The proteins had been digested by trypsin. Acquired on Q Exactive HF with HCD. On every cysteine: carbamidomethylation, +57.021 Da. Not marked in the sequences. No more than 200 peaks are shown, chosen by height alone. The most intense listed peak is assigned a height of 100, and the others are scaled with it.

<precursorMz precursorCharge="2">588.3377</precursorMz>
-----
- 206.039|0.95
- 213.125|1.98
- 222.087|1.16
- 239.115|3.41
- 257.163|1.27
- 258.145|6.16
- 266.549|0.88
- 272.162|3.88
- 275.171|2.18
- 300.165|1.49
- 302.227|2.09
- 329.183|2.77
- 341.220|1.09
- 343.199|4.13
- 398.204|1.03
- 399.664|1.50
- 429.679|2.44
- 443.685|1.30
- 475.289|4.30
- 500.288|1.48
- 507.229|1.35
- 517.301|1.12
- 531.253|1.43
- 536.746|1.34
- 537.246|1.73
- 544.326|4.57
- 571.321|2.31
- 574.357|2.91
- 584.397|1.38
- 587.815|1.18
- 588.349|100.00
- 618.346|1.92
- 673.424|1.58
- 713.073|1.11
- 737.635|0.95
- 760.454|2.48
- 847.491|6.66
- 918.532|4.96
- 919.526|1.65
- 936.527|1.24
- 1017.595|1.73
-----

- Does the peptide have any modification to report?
  Yes. Modification list: lactylation on K9.

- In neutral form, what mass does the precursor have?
  1174.661 Da = 2 × (m/z − 1.00728).

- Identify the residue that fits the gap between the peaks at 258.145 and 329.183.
  gap=71.038; residue=alanine (A); residue mass=71.037

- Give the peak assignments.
  y2 275.171
y3 475.289
y4 574.357
y5 673.424
y6 760.454
y7 847.491
y8 918.532
y9 1017.595
b3 258.145
b4 329.183
y2-18 257.163
b5-18 398.204

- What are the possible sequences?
  * SAVASSVVK(lac)QK	90%